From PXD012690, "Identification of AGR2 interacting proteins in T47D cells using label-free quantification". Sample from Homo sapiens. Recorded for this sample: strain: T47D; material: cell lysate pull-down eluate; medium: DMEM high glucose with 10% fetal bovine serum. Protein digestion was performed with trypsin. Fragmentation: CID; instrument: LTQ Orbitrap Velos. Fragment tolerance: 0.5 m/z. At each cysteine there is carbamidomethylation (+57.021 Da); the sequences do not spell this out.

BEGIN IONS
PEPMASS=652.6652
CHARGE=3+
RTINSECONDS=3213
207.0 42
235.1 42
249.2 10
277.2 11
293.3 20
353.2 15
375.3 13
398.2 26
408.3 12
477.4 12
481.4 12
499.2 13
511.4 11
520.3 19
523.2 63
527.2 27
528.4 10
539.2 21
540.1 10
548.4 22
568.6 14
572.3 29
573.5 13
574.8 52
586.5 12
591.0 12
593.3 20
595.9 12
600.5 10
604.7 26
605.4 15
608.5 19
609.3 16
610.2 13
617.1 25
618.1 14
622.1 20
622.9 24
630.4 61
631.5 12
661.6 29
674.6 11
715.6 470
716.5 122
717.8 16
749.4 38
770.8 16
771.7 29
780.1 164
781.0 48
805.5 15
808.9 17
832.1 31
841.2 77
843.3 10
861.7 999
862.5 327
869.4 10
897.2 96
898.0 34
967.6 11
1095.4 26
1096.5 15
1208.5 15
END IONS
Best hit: YAYEPADTALLLDNMKK
Certainty: very high
Formula: C88H138N20O28S | Calculated monoisotopic mass: 1954.9710 Da | Mass error: +1.4 ppm | Share of listed intensity explained: 60% | Cleavages seen: 7 of 16 | Protein: Anterior gradient protein 2 homolog (AGR2, O95994) | Order not shown by the fragments: P5-T8, A9-L10, D13-K17
Ion assignments: 207.0 (a2), 235.1 (b2), 398.2 (b3), 523.2 (y9++), 527.2 (b4), 528.4 (b4 13C), 539.2 (b10-H2O++), 548.4 (b10++), 574.8 (y15+++), 661.6 (b12++), 715.6 (y13++), 780.1 (y14++), 861.7 (y15++), 897.2 (y16++)